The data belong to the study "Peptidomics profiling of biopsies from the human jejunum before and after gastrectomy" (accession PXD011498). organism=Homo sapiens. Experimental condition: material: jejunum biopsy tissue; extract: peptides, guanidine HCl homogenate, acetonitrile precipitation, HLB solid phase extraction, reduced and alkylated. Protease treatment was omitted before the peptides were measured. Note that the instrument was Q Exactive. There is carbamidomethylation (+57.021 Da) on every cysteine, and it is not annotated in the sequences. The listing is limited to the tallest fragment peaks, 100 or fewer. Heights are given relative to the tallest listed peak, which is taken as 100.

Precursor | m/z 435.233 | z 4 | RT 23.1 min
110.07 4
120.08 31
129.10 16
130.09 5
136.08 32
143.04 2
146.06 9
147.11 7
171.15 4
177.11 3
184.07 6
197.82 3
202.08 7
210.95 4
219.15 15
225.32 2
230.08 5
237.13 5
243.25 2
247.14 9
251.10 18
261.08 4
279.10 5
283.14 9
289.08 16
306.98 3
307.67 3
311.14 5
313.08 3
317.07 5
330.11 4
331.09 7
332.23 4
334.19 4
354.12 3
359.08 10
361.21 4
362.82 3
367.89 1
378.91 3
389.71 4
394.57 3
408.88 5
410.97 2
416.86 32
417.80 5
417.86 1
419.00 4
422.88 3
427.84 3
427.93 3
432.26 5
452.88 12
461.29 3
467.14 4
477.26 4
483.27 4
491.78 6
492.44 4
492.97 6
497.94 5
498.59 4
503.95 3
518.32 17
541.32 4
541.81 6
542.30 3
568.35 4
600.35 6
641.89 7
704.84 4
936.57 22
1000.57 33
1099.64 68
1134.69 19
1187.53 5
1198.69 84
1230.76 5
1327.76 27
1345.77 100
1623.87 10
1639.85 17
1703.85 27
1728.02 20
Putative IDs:
1. NDYFVVHM(ox)KQKGKK	near certain
Molecular formula: C78H124N22O21S
Explained intensity: 57%
Taxon: Homo sapiens
Measured neutral mass: 1736.903 Da
Marked peaks:
- immonium H, 110.07
- immonium F, 120.08
- y1-H2O, 129.10
- y1-NH3, 130.09
- immonium Y, 136.08
- y1, 147.11
- a2, 202.08
- FV-CO internal, 219.15
- b2, 230.08
- VH internal, 237.13
- FV internal, 247.14
- DY-CO internal, 251.10
- DY internal, 279.10
- YF-CO internal, 283.14
- YF internal, 311.14
- y3, 332.23
- y8^3+, 334.19
- y7^2+, 432.26
- FVVH internal, 483.27
- y9-NH3^2+, 541.81
- y8-CH4SO, 936.57
- y8, 1000.57
- y9, 1099.64
- y10, 1198.69
- y11, 1345.77
- y13, 1623.87